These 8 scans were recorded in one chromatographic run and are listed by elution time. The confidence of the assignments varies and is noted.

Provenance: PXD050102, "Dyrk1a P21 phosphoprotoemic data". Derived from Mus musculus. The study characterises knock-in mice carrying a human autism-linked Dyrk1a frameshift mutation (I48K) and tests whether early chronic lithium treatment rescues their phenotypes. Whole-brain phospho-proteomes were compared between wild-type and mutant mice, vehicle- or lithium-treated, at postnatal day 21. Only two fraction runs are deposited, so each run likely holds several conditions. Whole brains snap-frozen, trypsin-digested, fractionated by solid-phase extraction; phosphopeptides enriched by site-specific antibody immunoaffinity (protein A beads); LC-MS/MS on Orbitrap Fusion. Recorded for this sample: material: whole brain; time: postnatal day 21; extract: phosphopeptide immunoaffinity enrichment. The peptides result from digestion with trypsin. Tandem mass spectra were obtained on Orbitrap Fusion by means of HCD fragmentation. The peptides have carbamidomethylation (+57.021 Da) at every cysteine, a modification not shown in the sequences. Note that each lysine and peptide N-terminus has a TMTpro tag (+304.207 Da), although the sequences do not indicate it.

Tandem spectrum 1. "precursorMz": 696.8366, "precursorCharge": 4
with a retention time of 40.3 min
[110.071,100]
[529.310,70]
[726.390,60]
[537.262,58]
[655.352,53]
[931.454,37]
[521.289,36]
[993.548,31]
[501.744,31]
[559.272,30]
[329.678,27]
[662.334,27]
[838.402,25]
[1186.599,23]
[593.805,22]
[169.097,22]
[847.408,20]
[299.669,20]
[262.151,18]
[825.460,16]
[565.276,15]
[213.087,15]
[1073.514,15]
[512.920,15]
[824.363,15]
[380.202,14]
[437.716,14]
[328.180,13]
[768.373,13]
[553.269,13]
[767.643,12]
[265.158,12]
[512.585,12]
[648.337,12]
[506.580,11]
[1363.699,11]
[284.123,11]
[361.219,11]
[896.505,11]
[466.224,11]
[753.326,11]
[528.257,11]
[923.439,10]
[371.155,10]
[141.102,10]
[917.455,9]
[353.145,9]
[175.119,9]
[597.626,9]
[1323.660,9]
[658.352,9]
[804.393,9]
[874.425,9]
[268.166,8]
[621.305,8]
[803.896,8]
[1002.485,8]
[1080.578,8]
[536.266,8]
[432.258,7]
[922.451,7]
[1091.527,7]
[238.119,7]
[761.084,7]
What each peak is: 175.119 y(1), 262.151 y(2), 361.219 y(3), 432.258 y(4), 529.310 y(5), 265.158 y(5)++, 753.326 y(7), 824.363 y(8), 923.439 y(9), 1091.527 y(11), 521.289 b(2), 658.352 b(3), 329.678 b(3)++, 380.202 b(4)++, 874.425 b(5), 437.716 b(5)++, 931.454 b(6), 466.224 b(6)++, 1002.485 b(7), 501.744 b(7)++, 1073.514 b(8), 537.262 b(8)++, 1186.599 b(9), 593.805 b(9)++, 1323.660 b(10), 662.334 b(10)++, 768.373 b(12)++, 512.585 b(12)+++, 803.896 b(13)++, 536.266 b(13)+++, 847.408 b(14)++, 565.276 b(14)+++, 597.626 b(15)+++, 621.305 b(16)+++, 299.669 y(6)-H3PO4++, 655.352 y(7)-H3PO4, 328.180 y(7)-H3PO4++, 726.390 y(8)-H3PO4, 825.460 y(9)-H3PO4, 896.505 y(10)-H3PO4, 993.548 y(11)-H3PO4, 1080.578 y(12)-H3PO4, 1363.699 y(15)-H3PO4, 528.257 b(8)-H2O++, 838.402 b(14)-H2O++, 922.451 b(16)-H2O++, 141.102 internal PA-CO, 169.097 internal PA, 213.087 internal PD, 268.166 internal PAV, 284.123 internal PDA, 371.155 internal PDAS, 110.071 imm(H), 512.920 b(12)+++ 13C, 804.393 b(13)++ 13C
Leading candidate: SEHTN[Deamidated]GAALHPDASPAVAGS[Phospho]PAVSR, probability 0.90
Explained intensity: 91%

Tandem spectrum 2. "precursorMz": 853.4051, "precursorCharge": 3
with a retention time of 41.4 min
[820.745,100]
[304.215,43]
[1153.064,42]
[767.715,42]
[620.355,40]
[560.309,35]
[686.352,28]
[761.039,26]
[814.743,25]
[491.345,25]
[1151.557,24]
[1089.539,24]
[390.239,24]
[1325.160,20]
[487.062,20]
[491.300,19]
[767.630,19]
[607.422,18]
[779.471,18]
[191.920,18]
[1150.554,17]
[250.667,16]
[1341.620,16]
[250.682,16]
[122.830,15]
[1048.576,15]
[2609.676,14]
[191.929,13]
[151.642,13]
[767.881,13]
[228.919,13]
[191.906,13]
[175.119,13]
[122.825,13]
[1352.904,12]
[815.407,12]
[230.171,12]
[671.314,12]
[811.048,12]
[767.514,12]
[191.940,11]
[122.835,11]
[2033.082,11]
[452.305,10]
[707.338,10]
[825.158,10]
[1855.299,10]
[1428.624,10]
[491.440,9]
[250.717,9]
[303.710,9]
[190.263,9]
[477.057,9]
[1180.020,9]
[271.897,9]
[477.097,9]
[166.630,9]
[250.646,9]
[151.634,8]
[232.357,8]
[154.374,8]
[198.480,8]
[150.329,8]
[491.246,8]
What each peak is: 175.119 y(1), 607.422 y(2), 304.215 y(2)++, 779.471 y(4), 390.239 y(4)++, 1048.576 y(7), 560.309 y(8)++, 686.352 y(10)++, 620.355 b(3), 1089.539 b(8)-H3PO4, 1341.620 b(10)-H3PO4, 671.314 b(10)-H3PO4++, 820.745 precursor-H3PO4+++
Leading candidate: SLDGVS[Phospho]EN[Deamidated]HDAGPDGDKR, probability 0.70; or another sequence or form, probability 0.30

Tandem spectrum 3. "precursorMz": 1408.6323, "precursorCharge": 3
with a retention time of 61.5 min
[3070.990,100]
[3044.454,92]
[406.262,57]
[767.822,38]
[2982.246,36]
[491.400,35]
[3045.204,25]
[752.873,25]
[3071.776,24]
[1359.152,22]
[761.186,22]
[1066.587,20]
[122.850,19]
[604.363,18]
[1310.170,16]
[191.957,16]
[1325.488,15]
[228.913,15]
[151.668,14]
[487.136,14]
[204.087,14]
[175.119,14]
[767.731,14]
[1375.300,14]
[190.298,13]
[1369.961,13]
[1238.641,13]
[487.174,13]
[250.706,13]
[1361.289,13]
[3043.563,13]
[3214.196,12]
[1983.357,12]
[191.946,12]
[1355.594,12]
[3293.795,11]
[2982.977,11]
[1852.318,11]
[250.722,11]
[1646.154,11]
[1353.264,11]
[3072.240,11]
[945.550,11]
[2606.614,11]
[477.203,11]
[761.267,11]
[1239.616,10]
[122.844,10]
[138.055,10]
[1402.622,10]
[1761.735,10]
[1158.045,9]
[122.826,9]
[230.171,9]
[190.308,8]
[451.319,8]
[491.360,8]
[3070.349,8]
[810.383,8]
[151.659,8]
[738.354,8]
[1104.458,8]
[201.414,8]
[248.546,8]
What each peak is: 175.119 y(1), 1066.587 y(6), 1238.641 y(8), 752.873 y(10)++, 810.383 y(11)++, 1355.594 y(21)++, 1761.735 y(28)++, 406.262 b(1), 604.363 b(3), 945.550 b(6), 1402.622 precursor-NH3+++
Leading candidate: TPTPLMANDS[Phospho]TETSEAGEEEEDHEGDSENKER via the M+1 peak, probability 0.55; or TPTPLMANDST[Phospho]ETSEAGEEEEDHEGDSENKER via the M+1 peak, probability 0.20; or another sequence or form, probability 0.25
These differ only in where the modification sits.

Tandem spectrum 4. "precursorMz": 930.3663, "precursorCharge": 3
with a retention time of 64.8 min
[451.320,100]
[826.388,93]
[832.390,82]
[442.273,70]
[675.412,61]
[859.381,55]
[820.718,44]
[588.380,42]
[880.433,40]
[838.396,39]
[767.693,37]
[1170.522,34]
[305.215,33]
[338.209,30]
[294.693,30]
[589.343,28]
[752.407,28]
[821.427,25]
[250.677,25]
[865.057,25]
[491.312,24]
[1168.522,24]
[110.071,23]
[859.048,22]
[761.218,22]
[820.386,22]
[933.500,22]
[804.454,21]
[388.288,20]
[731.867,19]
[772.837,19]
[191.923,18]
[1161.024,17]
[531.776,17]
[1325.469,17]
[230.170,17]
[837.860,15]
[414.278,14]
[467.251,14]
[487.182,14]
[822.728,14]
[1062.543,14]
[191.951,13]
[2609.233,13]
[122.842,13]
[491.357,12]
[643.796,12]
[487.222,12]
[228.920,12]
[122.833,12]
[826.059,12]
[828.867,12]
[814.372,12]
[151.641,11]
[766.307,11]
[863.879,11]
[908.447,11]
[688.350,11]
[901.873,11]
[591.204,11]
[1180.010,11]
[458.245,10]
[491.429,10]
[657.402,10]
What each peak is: 451.320 y(1), 588.380 y(2), 294.693 y(2)++, 675.412 y(3), 338.209 y(3)++, 804.454 y(4), 933.500 y(5), 467.251 y(5)++, 1062.543 y(6), 531.776 y(6)++, 442.273 b(1), 589.343 b(2), 752.407 b(3), 657.402 y(3)-H2O, 458.245 y(5)-H2O++, 821.427 b(4)-H2O, 414.278 a(1), 110.071 imm(H), 305.215 cleaved tag
Leading candidate: HFYSS[Phospho]S[Phospho]ES[Phospho]EEEEESHK, probability 0.40; or HFYS[Phospho]SS[Phospho]ES[Phospho]EEEEESHK, probability 0.35; or HFYS[Phospho]S[Phospho]S[Phospho]ESEEEEESHK, probability 0.15; or HFYS[Phospho]S[Phospho]SES[Phospho]EEEEESHK, probability 0.10
These differ only in where the modification sits.

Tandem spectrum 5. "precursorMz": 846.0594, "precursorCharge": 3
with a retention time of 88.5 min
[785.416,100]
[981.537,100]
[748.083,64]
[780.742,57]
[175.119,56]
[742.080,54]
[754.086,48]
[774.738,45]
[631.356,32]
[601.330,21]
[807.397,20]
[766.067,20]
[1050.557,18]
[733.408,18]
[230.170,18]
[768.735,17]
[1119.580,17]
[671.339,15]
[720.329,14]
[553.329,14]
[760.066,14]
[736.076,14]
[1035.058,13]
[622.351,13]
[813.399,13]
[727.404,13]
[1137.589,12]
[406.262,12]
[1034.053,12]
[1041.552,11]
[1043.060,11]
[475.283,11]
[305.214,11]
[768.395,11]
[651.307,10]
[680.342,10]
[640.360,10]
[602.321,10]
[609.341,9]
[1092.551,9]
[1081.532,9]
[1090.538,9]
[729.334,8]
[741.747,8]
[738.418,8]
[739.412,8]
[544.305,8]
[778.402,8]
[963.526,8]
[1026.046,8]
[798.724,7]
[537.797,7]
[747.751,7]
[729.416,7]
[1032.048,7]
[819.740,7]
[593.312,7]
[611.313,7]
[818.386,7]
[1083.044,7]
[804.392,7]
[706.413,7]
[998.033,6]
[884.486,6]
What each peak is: 175.119 y(1), 601.330 y(5), 785.416 y(7), 884.486 y(8), 981.537 y(9), 406.262 b(1), 651.307 b(5)++, 671.339 y(6)-NH3, 768.395 y(7)-NH3, 963.526 y(9)-H2O, 1050.557 y(10)-H3PO4, 1137.589 y(11)-H3PO4, 475.283 b(2)-H3PO4, 537.797 b(4)-H3PO4++, 602.321 b(5)-H3PO4++, 729.334 b(7)-H3PO4++, 813.399 precursor-H3PO4+++, 305.214 cleaved tag
Leading candidate: TS[Phospho]S[Phospho]KESS[Phospho]PVPSPTLDR, probability 0.95
Explained intensity: 37%

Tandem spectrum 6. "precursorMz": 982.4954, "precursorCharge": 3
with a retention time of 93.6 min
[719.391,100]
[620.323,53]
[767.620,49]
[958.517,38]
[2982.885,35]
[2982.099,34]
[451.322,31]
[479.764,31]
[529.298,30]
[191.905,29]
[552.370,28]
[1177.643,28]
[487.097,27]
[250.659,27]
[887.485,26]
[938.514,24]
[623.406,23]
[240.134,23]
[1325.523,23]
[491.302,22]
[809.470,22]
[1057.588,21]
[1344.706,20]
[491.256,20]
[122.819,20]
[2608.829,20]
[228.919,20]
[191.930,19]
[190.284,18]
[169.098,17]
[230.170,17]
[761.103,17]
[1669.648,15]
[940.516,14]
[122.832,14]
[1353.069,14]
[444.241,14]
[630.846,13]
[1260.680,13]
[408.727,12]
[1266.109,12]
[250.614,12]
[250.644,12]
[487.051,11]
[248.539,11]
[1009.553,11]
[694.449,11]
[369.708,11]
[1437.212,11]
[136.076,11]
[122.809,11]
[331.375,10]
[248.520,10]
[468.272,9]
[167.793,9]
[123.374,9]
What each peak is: 451.322 y(1), 552.370 y(2), 623.406 y(3), 694.449 y(4), 809.470 y(5), 938.514 y(6), 1009.553 y(7), 1177.643 y(9), 620.323 b(3), 719.391 b(4), 887.485 b(6), 958.517 b(7), 1057.588 b(8), 1260.680 y(10)-H2O, 630.846 y(10)-H2O++, 940.516 b(7)-H2O, 240.134 internal PAA
Leading candidate: Q[Deamidated]ADVPAAVT[Phospho]DAAATTPAAEDAATK, probability 0.90
Explained intensity: 40%

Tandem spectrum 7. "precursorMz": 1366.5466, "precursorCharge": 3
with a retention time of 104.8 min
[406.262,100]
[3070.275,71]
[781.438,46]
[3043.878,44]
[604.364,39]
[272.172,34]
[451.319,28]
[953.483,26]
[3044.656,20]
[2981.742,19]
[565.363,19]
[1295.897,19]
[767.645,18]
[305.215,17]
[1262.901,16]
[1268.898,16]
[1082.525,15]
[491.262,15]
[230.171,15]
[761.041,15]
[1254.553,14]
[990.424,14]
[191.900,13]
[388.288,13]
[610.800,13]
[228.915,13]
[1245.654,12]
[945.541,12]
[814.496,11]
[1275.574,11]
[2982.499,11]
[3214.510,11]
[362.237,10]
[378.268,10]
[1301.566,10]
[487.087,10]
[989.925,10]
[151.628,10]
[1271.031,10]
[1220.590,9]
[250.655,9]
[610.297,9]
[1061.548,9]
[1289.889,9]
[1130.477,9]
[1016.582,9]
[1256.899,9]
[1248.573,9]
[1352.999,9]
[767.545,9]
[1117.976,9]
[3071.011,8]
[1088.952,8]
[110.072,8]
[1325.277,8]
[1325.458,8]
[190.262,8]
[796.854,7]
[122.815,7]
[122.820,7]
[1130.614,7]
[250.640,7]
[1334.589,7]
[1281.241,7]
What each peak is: 451.319 y(1), 565.363 y(2), 781.438 y(4), 953.483 y(6), 1082.525 y(7), 610.297 y(8)++, 796.854 y(11)++, 989.925 y(15)++, 406.262 b(1), 604.364 b(3), 814.496 b(5), 945.541 b(6), 1016.582 b(7), 1130.614 b(8), 1245.654 b(9), 1088.952 y(17)-H3PO4++, 378.268 a(1), 110.072 imm(H), 305.215 cleaved tag, 610.800 y(8)++ 13C, 990.424 y(15)++ 13C
Leading candidate: TPTPLMANDS[Phospho]TET[Phospho]S[Phospho]EAGEEEEDHEGDSENK, probability 0.40; or TPTPLMANDS[Phospho]T[Phospho]ETS[Phospho]EAGEEEEDHEGDSENK, probability 0.30; or TPTPLMANDST[Phospho]ET[Phospho]S[Phospho]EAGEEEEDHEGDSENK, probability 0.25
These differ only in where the modification sits.

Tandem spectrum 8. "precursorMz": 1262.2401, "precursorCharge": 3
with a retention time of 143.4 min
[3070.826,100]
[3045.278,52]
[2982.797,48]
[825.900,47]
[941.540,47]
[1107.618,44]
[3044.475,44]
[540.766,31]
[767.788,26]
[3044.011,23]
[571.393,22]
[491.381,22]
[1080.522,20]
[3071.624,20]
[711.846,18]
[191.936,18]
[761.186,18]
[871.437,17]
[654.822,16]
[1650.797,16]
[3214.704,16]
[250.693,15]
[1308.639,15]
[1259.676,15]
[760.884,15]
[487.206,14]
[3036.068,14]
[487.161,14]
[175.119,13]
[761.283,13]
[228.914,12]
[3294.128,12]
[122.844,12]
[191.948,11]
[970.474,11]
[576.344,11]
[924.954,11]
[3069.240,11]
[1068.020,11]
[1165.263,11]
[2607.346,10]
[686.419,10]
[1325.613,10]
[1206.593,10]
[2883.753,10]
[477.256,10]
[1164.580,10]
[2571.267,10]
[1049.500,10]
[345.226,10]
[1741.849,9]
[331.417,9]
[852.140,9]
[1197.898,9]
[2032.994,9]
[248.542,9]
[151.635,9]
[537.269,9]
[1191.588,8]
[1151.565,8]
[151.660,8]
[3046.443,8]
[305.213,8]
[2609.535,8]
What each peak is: 175.119 y(1), 345.226 y(3), 571.393 y(5), 686.419 y(6), 941.540 y(9), 576.344 b(2), 1080.522 b(7), 540.766 b(7)++, 760.884 b(12)++, 1107.618 y(11)-H3PO4, 305.213 cleaved tag
Leading candidate: RDTSSNDINGGVEPT[Phospho]PSTVST[Phospho]PS[Phospho]PSADLLGLR, probability 0.25; or RDTSSNDINGGVEPTPS[Phospho]TVST[Phospho]PS[Phospho]PSADLLGLR, probability 0.15; or RDTSSNDINGGVEPTPSTVS[Phospho]T[Phospho]PS[Phospho]PSADLLGLR, probability 0.15; or RDTSSNDINGGVEPTPST[Phospho]VST[Phospho]PS[Phospho]PSADLLGLR, probability 0.10; or another sequence or form, probability 0.35
These differ only in where the modification sits.